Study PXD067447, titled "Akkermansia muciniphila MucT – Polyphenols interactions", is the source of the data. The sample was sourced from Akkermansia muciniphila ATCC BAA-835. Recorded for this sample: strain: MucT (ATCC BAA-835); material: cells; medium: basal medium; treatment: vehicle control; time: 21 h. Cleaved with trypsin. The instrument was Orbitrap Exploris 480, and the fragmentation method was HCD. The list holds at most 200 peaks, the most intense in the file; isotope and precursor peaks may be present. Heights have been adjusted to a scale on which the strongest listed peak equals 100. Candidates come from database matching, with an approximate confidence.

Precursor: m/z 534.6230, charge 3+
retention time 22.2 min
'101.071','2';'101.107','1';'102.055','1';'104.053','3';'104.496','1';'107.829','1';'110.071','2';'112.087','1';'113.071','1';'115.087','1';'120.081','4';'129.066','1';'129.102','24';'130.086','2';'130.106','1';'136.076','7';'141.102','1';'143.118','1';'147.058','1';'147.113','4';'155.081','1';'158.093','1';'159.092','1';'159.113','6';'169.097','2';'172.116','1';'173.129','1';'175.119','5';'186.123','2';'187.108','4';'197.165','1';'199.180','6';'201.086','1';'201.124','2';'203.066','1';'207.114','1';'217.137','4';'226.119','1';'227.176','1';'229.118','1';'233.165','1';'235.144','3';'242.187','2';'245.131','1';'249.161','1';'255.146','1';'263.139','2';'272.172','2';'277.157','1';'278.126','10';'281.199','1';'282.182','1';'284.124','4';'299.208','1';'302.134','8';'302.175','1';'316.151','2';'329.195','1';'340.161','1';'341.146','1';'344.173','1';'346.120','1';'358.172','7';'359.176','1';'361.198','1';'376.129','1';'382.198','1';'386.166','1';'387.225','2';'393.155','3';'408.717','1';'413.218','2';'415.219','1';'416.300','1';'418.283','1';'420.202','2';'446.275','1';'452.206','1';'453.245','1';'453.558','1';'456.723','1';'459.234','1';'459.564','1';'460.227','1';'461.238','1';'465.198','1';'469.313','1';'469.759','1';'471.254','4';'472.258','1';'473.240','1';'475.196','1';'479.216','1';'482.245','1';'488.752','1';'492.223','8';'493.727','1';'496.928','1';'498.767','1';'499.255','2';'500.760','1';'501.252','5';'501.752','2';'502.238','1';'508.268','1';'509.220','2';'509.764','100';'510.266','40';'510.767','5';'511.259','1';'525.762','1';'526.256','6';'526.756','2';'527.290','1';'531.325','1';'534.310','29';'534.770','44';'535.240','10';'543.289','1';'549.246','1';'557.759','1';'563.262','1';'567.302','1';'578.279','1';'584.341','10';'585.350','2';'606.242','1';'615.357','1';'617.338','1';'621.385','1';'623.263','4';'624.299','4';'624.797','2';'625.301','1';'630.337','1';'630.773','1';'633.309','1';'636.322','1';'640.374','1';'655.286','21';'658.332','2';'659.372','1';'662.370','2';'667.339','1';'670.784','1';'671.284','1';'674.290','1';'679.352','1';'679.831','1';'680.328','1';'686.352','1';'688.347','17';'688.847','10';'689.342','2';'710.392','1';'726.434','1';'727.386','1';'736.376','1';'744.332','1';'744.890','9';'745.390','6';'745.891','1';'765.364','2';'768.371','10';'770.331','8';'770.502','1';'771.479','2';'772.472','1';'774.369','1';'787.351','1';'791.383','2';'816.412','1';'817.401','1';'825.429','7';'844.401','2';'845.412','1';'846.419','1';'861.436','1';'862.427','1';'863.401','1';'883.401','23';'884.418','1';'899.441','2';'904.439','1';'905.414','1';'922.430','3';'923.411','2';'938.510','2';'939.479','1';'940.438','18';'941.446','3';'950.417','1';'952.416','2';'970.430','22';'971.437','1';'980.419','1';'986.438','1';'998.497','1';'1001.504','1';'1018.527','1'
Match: ILKNDPREQFWR
ID confidence: 0.99
Formula: C73H112N22O19
Intensity explained: 39%
Backbone bonds with an ion: 11 of 11
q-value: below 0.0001
From protein: Glycosyl transferase family 8 (Amuc_0753, B2UQ54)
Location: 229-240
Neutral mass: 1600.847 Da
Order not fixed by the main ion series: none
Ion assignments: 509.764 y7++ | 510.266 y7++ isotope | 688.347 y10++ | 584.341 b5 | 688.847 y10++ isotope | 744.890 y11++ | 358.172 internal KND | 199.180 a2 | 745.390 y11++ isotope | 175.119 y1 | 510.767 y7++ 2nd isotope | 501.252 y7-NH3++ | 624.299 y9++ | 471.254 internal LKND | 120.081 immonium F | 624.797 y9++ isotope | 658.332 internal PREQF | 501.752 y7-NH3++ isotope | 689.342 y10++ 2nd isotope | 585.350 b5 isotope | 765.364 y5 | 101.071 immonium Q | 101.107 immonium K | 636.322 y4 | 679.831 y10-NH3++ | 227.176 b2 | 459.234 y10+++ | 904.439 y6-NH3 | 159.092 immonium W | 102.055 immonium E | 158.093 y1-NH3 | 745.891 y11++ 2nd isotope | 680.328 y10-NH3++ isotope | 461.238 y6++ | 1018.527 y7 | 112.087 immonium R-NH3 | 344.173 y2-NH3 | 511.259 internal PREQ | 459.564 y10+++ isotope | 736.376 y11-NH3++ | 469.313 b4 | 625.301 y9++ 2nd isotope | 508.268 y3 | 359.176 internal KND isotope | 496.928 y11+++ | 500.760 y7-H2O++ | 472.258 internal LKND isotope | 361.198 y2
Probable second peptide in the scan: VSDLYVDCR/2 at m/z 535.25, with 187.108 b2 | 278.126 y2 | 302.134 b3 | 393.155 y3 | 415.219 b4 | 492.223 y4 | 578.279 b5 | 655.286 y5 | 768.371 y6 | 883.401 y7 | 970.430 y8